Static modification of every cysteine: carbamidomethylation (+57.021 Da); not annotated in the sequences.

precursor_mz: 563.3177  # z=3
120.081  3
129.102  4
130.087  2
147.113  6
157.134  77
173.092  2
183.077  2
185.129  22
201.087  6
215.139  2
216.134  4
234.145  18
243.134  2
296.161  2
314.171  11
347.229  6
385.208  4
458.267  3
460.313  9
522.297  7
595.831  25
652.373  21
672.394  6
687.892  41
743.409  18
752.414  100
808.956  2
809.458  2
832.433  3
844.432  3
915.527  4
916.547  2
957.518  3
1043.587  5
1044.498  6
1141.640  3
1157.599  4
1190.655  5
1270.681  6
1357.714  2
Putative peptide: AIEALFQSRPDILSK [firm, 99%]
Calculated monoisotopic mass: 1686.9305 Da
Error: +0.5 ppm
Intensity explained: 93%
Bond coverage: 12 of 14
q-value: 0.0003
Order not fixed by the main ion series: S8-R9, P10-D11
Interpreted peaks: 120.081 immonium F, 129.102 y1-H2O, 130.087 y1-NH3, 147.113 y1, 157.134 a2, 173.092 int(EA-CO), 183.077 int(EA-H2O), 185.129 b2, 201.087 int(EA), 215.139 int(IE-CO), 216.134 y2-H2O, 234.145 y2, 243.134 int(IE), 296.161 b3-H2O, 314.171 b3, 347.229 y3, 385.208 b4, 458.267 y8++, 460.313 y4, 522.297 y9++, 595.831 y10++, 652.373 y11++, 672.394 y6, 687.892 y12++, 743.409 y13-H2O++, 752.414 y13++, 808.956 y14++, 809.458 y14++ iso1, 915.527 y8, 1043.587 y9, 1190.655 y10

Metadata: Sample organism: Saccharomyces cerevisiae. Conditions of this sample: material: recombinant full-length Sgo1 with condensin holo-complex; treatment: BS3 crosslinking; extract: gel band, GluC then trypsin digest. Enzyme used for proteolysis: trypsin. Measured on Orbitrap Fusion Lumos.